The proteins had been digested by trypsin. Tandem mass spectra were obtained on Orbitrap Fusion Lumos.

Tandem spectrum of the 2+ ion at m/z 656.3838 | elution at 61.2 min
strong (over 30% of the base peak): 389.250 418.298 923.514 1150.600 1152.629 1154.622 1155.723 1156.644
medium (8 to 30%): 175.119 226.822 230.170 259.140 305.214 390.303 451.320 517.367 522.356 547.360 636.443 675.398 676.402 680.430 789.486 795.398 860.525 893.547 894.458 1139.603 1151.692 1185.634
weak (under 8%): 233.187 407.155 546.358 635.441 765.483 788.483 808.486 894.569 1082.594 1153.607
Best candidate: (tmtpro)-IVYQDLTR (99%)
Theoretical neutral mass: 1310.7519 Da
Backbone bonds with an ion: 6 of 7
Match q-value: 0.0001
Order not shown by the fragments: L6-T7
Peak identities:
175.119 → y1+
389.250 → y3+
795.398 → y6+
894.458 → y7+
418.298 → b1+
517.367 → b2+
680.430 → b3+
808.486 → b4+
923.514 → b5+
259.140 → y2-NH3+
390.303 → a1+
407.155 → int YQD
305.214 → whole tag